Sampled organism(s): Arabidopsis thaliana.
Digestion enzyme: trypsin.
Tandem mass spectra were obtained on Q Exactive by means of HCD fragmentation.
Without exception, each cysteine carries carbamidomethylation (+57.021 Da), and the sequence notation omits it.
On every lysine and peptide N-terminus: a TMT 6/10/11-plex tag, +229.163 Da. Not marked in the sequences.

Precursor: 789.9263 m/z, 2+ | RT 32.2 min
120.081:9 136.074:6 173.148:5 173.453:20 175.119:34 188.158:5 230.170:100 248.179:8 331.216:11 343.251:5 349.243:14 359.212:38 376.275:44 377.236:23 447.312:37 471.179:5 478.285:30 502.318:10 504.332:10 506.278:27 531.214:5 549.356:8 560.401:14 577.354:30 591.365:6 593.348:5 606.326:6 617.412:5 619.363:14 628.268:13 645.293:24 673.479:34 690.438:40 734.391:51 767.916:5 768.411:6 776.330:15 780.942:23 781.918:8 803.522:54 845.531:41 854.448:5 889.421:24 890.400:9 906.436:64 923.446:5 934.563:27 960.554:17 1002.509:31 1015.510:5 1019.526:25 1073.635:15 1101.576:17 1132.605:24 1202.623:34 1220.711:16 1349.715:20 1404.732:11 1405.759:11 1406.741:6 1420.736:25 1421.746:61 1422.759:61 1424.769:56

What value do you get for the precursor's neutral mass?
It is 1577.838 Da, since (m/z − 1.00728) × 2 gives that value.

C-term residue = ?
R = arginine.

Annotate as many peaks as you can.
120.081 [imm. F], 175.119 [y1], 230.170 [cleaved tag], 349.243 [a1], 377.236 [b1], 478.285 [b2], 531.214 [y5-NH3], 549.356 [a3], 577.354 [b3], 628.268 [y6-NH3], 645.293 [y6], 690.438 [b4], 776.330 [y7], 803.522 [b5], 889.421 [y8], 934.563 [b6], 1002.509 [y9], 1101.576 [y10], 1202.623 [y11], 1404.732 [b11]

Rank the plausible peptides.
1) FTVLLMPNGSDR, probability 99%

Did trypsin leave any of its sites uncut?
No missed sites.

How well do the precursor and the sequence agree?
Error in ppm: -3.7 (calculated m/z 789.9292).

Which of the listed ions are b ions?
b1, b2, b3, b4, b5, b6 and b11.